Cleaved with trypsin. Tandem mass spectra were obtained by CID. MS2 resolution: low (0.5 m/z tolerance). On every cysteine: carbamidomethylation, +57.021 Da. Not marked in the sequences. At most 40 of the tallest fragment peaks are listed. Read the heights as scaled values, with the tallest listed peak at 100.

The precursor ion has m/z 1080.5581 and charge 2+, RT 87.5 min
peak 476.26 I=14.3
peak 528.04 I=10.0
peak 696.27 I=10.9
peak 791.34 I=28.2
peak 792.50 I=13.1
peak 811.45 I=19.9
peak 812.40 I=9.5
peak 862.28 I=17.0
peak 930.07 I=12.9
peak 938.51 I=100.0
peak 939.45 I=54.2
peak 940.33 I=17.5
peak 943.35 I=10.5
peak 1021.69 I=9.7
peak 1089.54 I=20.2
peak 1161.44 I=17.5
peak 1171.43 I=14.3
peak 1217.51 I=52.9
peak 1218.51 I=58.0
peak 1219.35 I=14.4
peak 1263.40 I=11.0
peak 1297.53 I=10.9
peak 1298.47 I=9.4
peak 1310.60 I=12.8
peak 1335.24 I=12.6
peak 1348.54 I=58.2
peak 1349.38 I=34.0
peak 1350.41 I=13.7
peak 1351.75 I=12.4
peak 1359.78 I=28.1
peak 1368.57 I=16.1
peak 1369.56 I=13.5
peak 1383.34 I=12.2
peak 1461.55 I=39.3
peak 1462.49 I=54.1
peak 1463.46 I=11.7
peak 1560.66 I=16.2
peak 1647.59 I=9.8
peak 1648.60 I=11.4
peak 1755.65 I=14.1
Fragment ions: 476.26 y_4 | 791.34 y_7 +SEV | 862.28 y_8 +A | 1089.54 y_10 +NI | 1217.51 y_12 +GA | 1348.54 y_13 +M | 1461.55 y_14 +L | 1560.66 y_15 +V | 1647.59 y_16 +S | 938.51 y_18++ +PM | 811.45 b_8 | 1297.53 b_13 | 1368.57 b_14 +A | 1351.75 b_14-NH3 | 792.50 y_7 isotope | 812.40 b_8 isotope | 1298.47 b_13 isotope | 1349.38 y_13 isotope | 1369.56 b_14 isotope | 1648.60 y_16 isotope
Matches:
* LGIPMSVLMGANIASEVAEEK at M+1 (prob. 90%)
Modified residues: none; Chemical formula: C93H159N23O31S2; Share of listed intensity explained: 56%; Backbone bonds with an ion: 10 of 20; Neutral mass: 2159.102 Da (M+1 peak)